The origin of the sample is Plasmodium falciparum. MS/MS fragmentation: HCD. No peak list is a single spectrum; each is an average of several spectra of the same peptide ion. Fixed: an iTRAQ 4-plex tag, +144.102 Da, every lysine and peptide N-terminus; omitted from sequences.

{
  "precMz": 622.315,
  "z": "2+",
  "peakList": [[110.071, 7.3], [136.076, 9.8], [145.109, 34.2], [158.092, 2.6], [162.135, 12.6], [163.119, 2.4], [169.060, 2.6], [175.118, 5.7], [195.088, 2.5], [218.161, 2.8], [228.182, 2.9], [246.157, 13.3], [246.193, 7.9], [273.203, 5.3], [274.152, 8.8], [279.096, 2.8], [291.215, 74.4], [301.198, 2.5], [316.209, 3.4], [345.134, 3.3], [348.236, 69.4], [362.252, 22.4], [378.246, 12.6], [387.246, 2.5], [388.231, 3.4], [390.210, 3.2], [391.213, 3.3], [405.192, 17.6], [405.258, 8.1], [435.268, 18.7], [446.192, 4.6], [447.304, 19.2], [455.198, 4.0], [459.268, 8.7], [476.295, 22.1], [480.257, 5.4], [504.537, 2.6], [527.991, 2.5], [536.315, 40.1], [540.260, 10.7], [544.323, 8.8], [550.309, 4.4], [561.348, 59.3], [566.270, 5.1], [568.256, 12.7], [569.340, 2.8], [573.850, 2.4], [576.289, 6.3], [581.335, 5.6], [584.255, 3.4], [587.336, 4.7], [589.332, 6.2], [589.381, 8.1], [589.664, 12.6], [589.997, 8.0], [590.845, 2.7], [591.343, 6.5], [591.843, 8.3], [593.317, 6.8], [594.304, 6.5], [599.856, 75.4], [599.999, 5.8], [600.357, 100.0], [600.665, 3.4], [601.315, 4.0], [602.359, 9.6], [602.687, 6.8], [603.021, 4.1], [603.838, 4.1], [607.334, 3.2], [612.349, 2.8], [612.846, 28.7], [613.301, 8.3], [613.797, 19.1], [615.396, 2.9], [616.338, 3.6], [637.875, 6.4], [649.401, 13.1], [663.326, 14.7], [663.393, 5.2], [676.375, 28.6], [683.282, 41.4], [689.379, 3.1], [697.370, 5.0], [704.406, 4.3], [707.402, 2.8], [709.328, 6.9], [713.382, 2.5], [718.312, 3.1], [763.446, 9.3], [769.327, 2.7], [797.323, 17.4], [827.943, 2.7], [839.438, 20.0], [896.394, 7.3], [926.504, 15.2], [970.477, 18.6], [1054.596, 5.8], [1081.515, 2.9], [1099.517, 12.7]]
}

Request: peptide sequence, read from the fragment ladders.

At charge 2+, a precursor m/z of 622.315 gives a neutral mass of 1242.615 Da.

y series, read from the C-terminus, starting from water plus a proton (19.018):
y1 291.215: +272.197 = K(+144.10)
y2 348.236: +57.021 = G
y3 447.304: +99.068 = V
y4 561.348: +114.044 = N
y5 676.375: +115.027 = D
y6 839.438: +163.063 = Y
y7 970.477: +131.039 = M
Mass difference, last y ion to MH+: 273.15 = E with the terminal +144.10

b ions read from the N-terminal end; the starting point is a proton (1.007):
b1 274.152: +273.145 = E with the terminal +144.10
b2 405.192: +131.040 = M
b3 568.256: +163.064 = Y
b4 683.282: +115.026 = D
b5 797.323: +114.041 = N
b6 896.394: +99.071 = V
Remainder from the last b ion to MH+ minus water: 329.22 = a gap that could be G + K(+144.10)

The assignment is EMYDNVGK, and calculation gives its mass as 1242.616 Da.

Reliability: 99%
Fragment assignments:
291.215  y(1)
348.236  y(2)
561.348  y(4)
683.282  b(4)
145.109  intact tag
676.375  y(5)
839.438  y(6)
447.304  y(3)
613.797  precursor-NH3 2+
970.477  y(7)
405.192  b(2)
797.323  b(5)
246.157  a(1)
568.256  b(3)
540.260  a(3)
136.076  Imm-Y
274.152  b(1)
544.323  y(4)-NH3
896.394  b(6)
273.203  y(1)-H2O
769.327  a(5)